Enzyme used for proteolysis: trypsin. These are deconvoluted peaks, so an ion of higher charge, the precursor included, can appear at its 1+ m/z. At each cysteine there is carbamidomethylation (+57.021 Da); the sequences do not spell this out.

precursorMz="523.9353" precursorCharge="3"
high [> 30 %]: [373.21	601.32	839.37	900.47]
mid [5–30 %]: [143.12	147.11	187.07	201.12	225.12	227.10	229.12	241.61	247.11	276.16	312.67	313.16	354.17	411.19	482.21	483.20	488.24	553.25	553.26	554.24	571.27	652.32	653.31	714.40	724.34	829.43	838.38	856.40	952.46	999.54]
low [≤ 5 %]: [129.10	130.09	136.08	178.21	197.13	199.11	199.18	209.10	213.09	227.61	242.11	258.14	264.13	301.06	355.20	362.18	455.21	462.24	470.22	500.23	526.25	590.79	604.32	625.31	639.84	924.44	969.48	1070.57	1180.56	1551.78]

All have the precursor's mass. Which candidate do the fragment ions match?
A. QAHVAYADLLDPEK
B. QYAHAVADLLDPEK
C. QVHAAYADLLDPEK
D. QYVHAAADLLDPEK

B; QYAHAVADLLDPEK. The number of matched b and y ions is 10 for A, 16 for B, 10 for C and 11 for D.

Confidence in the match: confident, 99%
Fragment ions: y1-H2O at 129.10, y1-NH3 at 130.09, imm(Y) at 136.08, y1 at 147.11, int. AD at 187.07, int. PE-CO at 199.11, int. DL-CO at 201.12, int. AH at 209.10, int. DP at 213.09, int. PE at 227.10, int. DL at 229.12, b4-H2O++ at 241.61, y2-H2O at 258.14, a2 at 264.13, y2 at 276.16, y3-H2O at 355.20, b7-H2O++ at 362.18, y3 at 373.21, y4-H2O at 470.22, b4-H2O at 482.21, b4-NH3 at 483.20, y4 at 488.24, b4 at 500.23, b5-H2O at 553.25, b5-NH3 at 554.24, b5 at 571.27, b11-NH3++ at 590.79, y5 at 601.32, y11++ at 604.32, y12++ at 639.84, b6-H2O at 652.32, b6-NH3 at 653.31, y6 at 714.40, b7-NH3 at 724.34, y7 at 829.43, b8-H2O at 838.38, b8-NH3 at 839.37, b8 at 856.40, y8 at 900.47, b9-NH3 at 952.46, b9 at 969.48, y9 at 999.54, y10 at 1070.57, b11-NH3 at 1180.56